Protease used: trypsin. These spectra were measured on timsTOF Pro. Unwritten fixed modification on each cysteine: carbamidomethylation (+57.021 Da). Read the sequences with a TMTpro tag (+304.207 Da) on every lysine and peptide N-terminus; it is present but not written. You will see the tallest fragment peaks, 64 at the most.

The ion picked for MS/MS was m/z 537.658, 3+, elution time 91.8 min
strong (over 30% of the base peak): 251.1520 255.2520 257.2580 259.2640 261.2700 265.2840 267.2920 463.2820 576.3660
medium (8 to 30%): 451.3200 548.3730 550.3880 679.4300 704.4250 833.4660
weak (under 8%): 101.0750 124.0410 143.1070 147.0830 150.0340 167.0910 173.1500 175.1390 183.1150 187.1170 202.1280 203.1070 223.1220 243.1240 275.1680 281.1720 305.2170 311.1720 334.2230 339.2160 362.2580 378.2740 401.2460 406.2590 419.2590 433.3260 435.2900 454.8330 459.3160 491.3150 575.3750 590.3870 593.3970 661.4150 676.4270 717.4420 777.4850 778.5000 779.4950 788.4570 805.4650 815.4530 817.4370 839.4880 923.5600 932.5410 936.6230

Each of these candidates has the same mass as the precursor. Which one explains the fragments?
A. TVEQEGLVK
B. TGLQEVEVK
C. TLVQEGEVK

Answer: B (TGLQEVEVK). Compare the matched b and y ions: 3 for A, 10 for B and 5 for C.

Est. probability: 99%
Ions assigned: 406.2590 b1; 435.2900 a2; 451.3200 y1; 463.2820 b2; 548.3730 a3; 550.3880 y2; 576.3660 b3; 661.4150 y3-H2O; 676.4270 a4; 679.4300 y3; 704.4250 b4; 778.5000 y4; 815.4530 b5-H2O; 833.4660 b5; 932.5410 b6